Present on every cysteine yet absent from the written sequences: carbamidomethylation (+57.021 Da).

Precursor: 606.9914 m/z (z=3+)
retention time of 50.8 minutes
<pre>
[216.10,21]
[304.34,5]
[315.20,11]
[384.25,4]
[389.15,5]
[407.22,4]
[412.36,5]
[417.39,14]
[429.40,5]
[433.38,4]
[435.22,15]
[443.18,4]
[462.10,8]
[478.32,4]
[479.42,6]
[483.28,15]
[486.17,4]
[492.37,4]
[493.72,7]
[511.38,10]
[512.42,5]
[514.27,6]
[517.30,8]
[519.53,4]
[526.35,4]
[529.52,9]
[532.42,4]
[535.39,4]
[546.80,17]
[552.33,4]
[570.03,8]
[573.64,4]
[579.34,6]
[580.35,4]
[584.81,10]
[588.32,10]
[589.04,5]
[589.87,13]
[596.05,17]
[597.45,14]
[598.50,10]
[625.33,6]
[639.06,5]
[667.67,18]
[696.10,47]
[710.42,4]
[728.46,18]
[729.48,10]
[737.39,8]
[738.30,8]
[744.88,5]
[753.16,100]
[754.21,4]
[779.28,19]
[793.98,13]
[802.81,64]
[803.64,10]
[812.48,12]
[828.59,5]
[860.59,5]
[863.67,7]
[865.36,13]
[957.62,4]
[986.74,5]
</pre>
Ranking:
* TNVNGGAIAVGHPLGASGAR, 99%
Mods: none
Bonds covered: 8 of 19
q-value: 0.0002
Protein's organism: Myxococcus xanthus
Measured neutral mass: 1817.952 Da
Order taken from the database: T1-N2, A7-A9, V10-G11, P13-R20
Assignments:
m/z 728.46: y8
m/z 865.36: y9
m/z 511.38: y11^2+
m/z 639.06: y14^2+
m/z 667.67: y15^2+
m/z 696.10: y16^2+
m/z 753.16: y17^2+
m/z 802.81: y18^2+
m/z 216.10: b2
m/z 315.20: b3
m/z 429.40: b4
m/z 486.17: b5
m/z 729.48: y8 iso1

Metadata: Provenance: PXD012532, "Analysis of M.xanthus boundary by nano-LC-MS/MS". The sample analysed here came from Myxococcus xanthus DK 1622. Proteomics of Myxococcus xanthus colony boundaries formed between wild-type DK1622 and the incompatible immunity mutant ΔMXAN_0049 on agar plates. Cells from the boundary zone are compared with cells from non-boundary interaction zones (DK1622 against DK1622 and ΔMXAN_0049 against ΔMXAN_0049), with three biological replicates each. Sample details: strain: DK1622; material: colony cells from interaction zone; medium: CTT agar (1.5%); pairing: wild type with wild type (non-boundary); genotype: wild type. The enzyme used for digestion was trypsin. Tandem mass spectra were obtained on LTQ Orbitrap Velos by means of CID fragmentation. Expect fragment mass errors of up to 0.5 m/z.